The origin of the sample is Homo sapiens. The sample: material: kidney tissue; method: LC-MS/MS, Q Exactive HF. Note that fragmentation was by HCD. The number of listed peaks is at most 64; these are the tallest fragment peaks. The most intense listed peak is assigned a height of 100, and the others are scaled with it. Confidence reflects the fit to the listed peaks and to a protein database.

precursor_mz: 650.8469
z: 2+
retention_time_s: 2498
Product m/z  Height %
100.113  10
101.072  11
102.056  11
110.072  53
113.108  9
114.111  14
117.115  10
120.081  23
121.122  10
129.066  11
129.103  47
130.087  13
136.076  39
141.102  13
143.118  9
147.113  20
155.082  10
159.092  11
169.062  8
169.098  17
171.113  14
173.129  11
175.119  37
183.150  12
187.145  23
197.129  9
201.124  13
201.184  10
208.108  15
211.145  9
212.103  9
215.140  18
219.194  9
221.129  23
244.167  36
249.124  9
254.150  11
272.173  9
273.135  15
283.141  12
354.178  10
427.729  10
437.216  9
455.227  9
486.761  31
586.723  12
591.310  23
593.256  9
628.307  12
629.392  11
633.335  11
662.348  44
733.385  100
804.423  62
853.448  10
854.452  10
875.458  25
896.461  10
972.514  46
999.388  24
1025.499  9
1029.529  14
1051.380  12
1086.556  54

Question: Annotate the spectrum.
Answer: y1 +R at 175.12; y5 at 591.31; y6 +A at 662.35; y7 +A at 733.39; y8 +A at 804.42; y9 +A at 875.46; y10 +P at 972.51; y10++ at 486.76; y11 +G at 1029.53; y12 +G at 1086.56; b2 +LT at 215.14; b2-H2O at 197.13; b3-H2O at 254.15; a2 at 187.15; a3 at 244.17; int. PA-CO at 141.10; int. GP at 155.08; int. PA at 169.10; int. SL-CO at 173.13; int. SL at 201.12; int. GGP at 212.10; int. GGPA at 283.14; imm. E at 102.06

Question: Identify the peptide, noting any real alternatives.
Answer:
#1 LTGGPAAAASSLER (0.99)

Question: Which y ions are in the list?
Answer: y1, y5, y6, y7, y8, y9, y10, y11 and y12.

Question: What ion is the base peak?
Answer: The ion at m/z 733.385 is y7, corresponding to the last 7 residues (AASSLER), charge 1+.